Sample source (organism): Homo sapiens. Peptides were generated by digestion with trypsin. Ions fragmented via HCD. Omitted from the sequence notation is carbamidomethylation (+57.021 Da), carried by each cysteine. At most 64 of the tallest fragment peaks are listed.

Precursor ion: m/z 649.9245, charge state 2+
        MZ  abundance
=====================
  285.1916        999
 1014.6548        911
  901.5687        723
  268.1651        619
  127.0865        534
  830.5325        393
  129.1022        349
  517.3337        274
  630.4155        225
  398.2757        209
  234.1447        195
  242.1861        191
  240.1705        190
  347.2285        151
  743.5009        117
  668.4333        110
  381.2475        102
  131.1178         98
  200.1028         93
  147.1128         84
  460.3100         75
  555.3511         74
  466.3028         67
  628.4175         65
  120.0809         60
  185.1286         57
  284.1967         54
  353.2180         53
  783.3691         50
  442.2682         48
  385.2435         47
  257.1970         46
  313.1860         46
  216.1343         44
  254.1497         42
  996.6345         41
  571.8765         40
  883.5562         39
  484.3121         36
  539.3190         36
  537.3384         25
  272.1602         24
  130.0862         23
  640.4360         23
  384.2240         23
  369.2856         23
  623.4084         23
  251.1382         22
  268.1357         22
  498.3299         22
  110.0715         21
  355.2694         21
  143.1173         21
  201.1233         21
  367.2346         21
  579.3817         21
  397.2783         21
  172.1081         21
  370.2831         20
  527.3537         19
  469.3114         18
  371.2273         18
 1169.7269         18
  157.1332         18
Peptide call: (+43.01)-LKIASLLGLLSK (prob. 99%)
Monoisotopic mass: 1297.8333 Da | Precursor error: +0.9 ppm | Protein match: Integrator complex subunit 4 (INTS4, Q96HW7) | Observed mass: 1297.834 Da | Order taken from the database: none
Interpreted peaks:
129.1022	a1
130.0862	y1-NH3
147.1128	y1
157.1332	internal IA-CO
185.1286	internal IA
201.1233	internal SL
216.1343	y2-H2O
234.1447	y2
242.1861	internal KI
254.1497	internal IAS-H2O
257.1970	a2
268.1651	b2-NH3
272.1602	internal IAS
284.1967	internal LLG
285.1916	b2
347.2285	y3
370.2831	a3
371.2273	internal SLLG
381.2475	b3-NH3
385.2435	internal IASL
397.2783	internal LLGL
398.2757	b3
460.3100	y4
469.3114	b4
517.3337	y5
539.3190	b5-NH3
571.8765	y11++
630.4155	y6
743.5009	y7
830.5325	y8
883.5562	y9-H2O
901.5687	y9
996.6345	y10-H2O
1014.6548	y10